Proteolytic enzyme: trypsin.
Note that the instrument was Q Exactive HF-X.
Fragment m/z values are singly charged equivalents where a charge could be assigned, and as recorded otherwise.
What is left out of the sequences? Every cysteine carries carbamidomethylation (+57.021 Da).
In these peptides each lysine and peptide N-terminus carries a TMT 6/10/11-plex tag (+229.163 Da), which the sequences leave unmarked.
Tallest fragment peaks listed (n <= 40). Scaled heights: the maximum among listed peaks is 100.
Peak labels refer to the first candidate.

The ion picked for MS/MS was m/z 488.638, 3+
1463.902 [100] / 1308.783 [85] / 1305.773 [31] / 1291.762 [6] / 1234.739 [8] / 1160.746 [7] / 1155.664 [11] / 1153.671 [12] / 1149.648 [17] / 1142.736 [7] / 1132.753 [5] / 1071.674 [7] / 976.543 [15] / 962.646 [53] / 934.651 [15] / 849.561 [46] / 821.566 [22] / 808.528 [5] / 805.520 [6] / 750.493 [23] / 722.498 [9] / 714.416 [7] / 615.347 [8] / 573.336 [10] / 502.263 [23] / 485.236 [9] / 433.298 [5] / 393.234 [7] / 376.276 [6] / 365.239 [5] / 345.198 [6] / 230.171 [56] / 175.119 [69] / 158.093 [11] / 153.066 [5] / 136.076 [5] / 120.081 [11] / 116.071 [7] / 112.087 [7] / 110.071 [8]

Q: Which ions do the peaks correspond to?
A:
175.119	y1
502.263	y4
615.347	y5
714.416	y6
1071.674	y7
393.234	b1
750.493	b2
849.561	b3
962.646	b4
1160.746	b6
158.093	y1-NH3
485.236	y4-NH3
1142.736	b6-H2O
365.239	a1
722.498	a2
821.566	a3
934.651	a4
1132.753	a6
1463.902	p
112.087	Imm-R-NH3
136.076	Imm-Y
230.171	intact tag

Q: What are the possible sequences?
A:
* YKVLPTER (0.99)